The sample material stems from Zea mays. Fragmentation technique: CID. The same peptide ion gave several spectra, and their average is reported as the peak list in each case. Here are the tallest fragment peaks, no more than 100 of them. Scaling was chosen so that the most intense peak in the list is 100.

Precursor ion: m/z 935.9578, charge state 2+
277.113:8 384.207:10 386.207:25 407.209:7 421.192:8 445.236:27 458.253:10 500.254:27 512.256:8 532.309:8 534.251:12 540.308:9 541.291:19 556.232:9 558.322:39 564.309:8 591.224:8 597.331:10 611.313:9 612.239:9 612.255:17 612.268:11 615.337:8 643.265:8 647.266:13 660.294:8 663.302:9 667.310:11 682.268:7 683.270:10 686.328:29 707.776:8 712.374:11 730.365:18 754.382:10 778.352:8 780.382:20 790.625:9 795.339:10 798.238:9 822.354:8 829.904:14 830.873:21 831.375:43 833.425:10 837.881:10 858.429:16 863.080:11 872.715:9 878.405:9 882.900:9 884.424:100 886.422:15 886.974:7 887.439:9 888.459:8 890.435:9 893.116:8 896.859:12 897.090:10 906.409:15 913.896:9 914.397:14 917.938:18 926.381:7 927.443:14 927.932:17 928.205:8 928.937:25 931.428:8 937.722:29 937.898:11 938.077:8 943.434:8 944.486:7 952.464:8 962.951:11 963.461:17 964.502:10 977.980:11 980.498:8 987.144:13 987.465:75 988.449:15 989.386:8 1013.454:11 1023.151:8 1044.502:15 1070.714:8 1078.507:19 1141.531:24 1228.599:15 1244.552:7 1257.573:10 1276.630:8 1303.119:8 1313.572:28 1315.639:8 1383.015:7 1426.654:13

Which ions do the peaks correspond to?
386.207 y(3) +NPR; 500.254 y(4) +N; 686.328 y(5) +W; 884.424 y(7) +PT; 1013.454 y(8) +E; 1141.531 y(9) +Q; 1313.572 y(11) +GD; 1426.654 y(12) +L; 830.873 y(14)^2+ +FS; 887.439 y(15)^2+ +I; 445.236 b(4); 558.322 b(5) +L; 615.337 b(6) +G; 730.365 b(7) +D; 858.429 b(8) +Q; 987.465 b(9) +E; 822.354 y(14)-NH3^2+; 878.405 y(15)-H2O^2+; 540.308 b(5)-H2O; 597.331 b(6)-H2O; 712.374 b(7)-H2O; 927.443 p-NH3^2+; 927.932 p-NH3^2+ isotope

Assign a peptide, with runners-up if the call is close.
PIFSLGDQEPTWNNPR
Match confidence: 0.99

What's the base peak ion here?
The peak at m/z 884.424 comes from y(7), that is, the last 7 residues (PTWNNPR), charge 1+.